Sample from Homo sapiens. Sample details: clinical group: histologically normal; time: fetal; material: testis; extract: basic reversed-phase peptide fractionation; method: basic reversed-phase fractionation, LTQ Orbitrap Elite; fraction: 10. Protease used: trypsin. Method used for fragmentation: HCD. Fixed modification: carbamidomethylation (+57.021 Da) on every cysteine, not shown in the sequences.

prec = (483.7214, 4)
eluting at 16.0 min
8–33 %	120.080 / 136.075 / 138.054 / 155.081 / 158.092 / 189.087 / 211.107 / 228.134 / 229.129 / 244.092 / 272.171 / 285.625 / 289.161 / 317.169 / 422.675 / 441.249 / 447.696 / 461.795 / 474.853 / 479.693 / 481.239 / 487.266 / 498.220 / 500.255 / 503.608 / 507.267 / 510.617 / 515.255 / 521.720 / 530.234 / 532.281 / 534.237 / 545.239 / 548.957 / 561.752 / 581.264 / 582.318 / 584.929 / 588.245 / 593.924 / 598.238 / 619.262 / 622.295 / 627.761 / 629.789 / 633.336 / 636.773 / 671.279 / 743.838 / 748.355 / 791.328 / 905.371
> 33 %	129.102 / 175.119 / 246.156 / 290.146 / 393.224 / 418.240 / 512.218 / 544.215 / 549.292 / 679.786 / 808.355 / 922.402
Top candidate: VQAM[+15.9949]KSPDHNGEDNFAR
Posterior probability: 0.99
PTMs: oxidation on M4
Molecular formula: C79H122N26O29S
Precursor error: -1.4 ppm
Bond coverage: 12 of 16
From protein: Tyrosine-protein phosphatase non-receptor type 12 (PTPN12, Q05209)
Precursor neutral mass: 1930.856 Da
Labelled peaks:
imm F	120.080
y1-NH3	158.092
y1	175.119
b2-NH3	211.107
b2	228.134
y2-NH3	229.129
y2	246.156
y3	393.224
y4	507.267
y9-NH3^2	521.720
y9^2	530.234
y14^3	545.239
y5	622.295
y11-NH3^2	627.761
y12-NH3^2	671.279
y12^2	679.786
y13^2	743.838
y7-NH3	791.328
y7	808.355
y8-NH3	905.371
y8	922.402